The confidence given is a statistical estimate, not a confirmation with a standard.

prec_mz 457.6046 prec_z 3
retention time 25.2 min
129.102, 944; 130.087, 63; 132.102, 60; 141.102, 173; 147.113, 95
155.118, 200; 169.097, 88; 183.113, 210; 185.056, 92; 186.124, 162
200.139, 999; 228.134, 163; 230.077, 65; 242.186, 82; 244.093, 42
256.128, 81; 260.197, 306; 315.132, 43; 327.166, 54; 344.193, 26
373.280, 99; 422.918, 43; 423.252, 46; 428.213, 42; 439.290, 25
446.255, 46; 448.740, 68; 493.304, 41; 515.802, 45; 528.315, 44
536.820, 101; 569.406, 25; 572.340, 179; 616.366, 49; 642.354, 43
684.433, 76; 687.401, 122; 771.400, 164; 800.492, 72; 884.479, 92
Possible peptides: {"NIASK(cam)IANELKL": "fairly high, 90%"}
PTMs: carbamidomethylation on K5
Formula: C60H107N17O19
Calculated mass: 1369.7929 Da
Matched intensity: 45%
Bond coverage: 9 of 11
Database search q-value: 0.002
Observed mass: 1369.792 Da
Fragment annotation: [(132.102, "y1"), (200.139, "a2"), (228.134, "b2"), (242.186, "y2-H2O"), (244.093, "internal-NE"), (260.197, "y2"), (315.132, "internal-ANE"), (344.193, "internal-ASK(cam)"), (373.280, "y3"), (428.213, "internal-IANE"), (493.304, "y8^2"), (536.820, "y9^2"), (572.340, "y10^2"), (616.366, "y5"), (687.401, "y6"), (800.492, "y7")]

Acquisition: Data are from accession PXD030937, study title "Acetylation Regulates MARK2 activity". Taxon: Homo sapiens. Experimental condition: strain: 293A; material: immunopurified MARK2 gel band from transfected cells; genotype: MARK2-K82R (kinase inactive) overexpression. Cleavage enzyme: trypsin. Spectra from Q Exactive HF, fragmentation method HCD.